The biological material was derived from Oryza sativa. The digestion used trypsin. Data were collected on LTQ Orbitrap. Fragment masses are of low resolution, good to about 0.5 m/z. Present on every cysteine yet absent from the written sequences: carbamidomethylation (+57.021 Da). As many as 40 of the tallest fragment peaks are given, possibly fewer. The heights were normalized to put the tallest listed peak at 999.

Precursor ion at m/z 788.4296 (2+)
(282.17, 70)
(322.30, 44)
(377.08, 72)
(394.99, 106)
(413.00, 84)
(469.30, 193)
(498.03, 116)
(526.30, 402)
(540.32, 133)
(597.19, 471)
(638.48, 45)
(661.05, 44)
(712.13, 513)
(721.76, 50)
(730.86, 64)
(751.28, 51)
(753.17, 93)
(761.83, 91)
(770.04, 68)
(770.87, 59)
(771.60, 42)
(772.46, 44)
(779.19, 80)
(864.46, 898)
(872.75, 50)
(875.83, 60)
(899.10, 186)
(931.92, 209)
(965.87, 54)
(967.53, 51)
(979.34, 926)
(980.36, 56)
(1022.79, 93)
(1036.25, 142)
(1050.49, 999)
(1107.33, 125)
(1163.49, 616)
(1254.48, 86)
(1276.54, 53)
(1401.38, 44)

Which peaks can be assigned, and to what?
282.17: b3-H2O, 322.30: y2, 394.99: b4-H2O, 413.00: b4, 469.30: y3, 498.03: a5, 526.30: b5, 540.32: y4, 597.19: b6, 712.13: b7, 721.76: y13-H2O++, 730.86: y13++, 779.19: p-H2O++, 864.46: y7, 979.34: y8, 980.36: y8 M+1, 1036.25: b10, 1050.49: y9, 1107.33: b11, 1163.49: y10, 1254.48: b12, 1276.54: y11, 1401.38: b13

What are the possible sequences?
{"DPSLLADPNLAFFR": 0.99}

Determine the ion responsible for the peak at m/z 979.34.
The ion at m/z 979.34 is y8, corresponding to the last 8 residues (DPNLAFFR), charge 1+.

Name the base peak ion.
mz=1050.49; ion=y9; description=the last 9 residues (ADPNLAFFR), charge 1+

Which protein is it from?
Os02g0100300 protein (Os02g0100300, Q67IX4), residues 19 to 32.